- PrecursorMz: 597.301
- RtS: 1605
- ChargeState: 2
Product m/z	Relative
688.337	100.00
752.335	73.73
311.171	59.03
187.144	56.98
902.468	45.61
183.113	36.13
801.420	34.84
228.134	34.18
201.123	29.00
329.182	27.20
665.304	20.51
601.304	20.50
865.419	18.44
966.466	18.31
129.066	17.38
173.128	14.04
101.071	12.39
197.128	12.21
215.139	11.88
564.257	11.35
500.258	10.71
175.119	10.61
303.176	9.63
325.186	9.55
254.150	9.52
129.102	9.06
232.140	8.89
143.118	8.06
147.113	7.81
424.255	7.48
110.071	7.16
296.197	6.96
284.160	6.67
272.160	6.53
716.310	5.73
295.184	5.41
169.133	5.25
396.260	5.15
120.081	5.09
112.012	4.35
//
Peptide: GAVTISTNM[+15.9949]AGR, 0.99
PTMs: oxidation on M9 | Chemical formula: C47H84N16O18S | Monoisotopic mass: 1192.5870 Da | Intensity explained: 89% | Backbone bonds with an ion: 9 of 11 | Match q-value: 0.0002 | Protein match: Protein translocase subunit SecA (secA, Q55357) | Observed mass: 1192.587 Da | Residues the ladder does not order: G1-A2, N8-M9
Assignments: a2 at 101.071; b2 at 129.066; int VT-CO at 173.128; y1 at 175.119; int VT-H2O at 183.113; int TI-CO at 187.144; int TI-H2O at 197.128; int VT at 201.123; int TI at 215.139; b3 at 228.134; y2 at 232.140; int AVT-H2O at 254.150; int AVT at 272.160; y3 at 303.176; b4-H2O at 311.171; b4 at 329.182; b5-H2O at 424.255; y5-CH4SO at 500.258; y5 at 564.257; y6-CH4SO at 601.304; y6 at 665.304; y7-CH4SO at 688.337; y7 at 752.335; y8-CH4SO at 801.420; y8 at 865.419; y9-CH4SO at 902.468; y9 at 966.466

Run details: The sample was prepared from Synechococcus elongatus PCC 7942 = FACHB-805. The study examines how thylakoid membranes and photosynthetic complexes are formed in the cyanobacterium Synechococcus elongatus PCC 7942. Thylakoid biogenesis was modulated by light: cultures were grown 14 days under growth light or high light, then the high-light culture was moved to low light for 5 days. Thylakoid membrane proteomes were compared across these stages by label-free quantification. Sample conditions: strain: PCC 7942; material: isolated thylakoid membranes; genotype: wild type; medium: BG11; treatment: growth light (40 µmol photons m-2 s-1); time: 14 days. The peptides come from proteins digested with trypsin. Mass spectrometer: Q Exactive.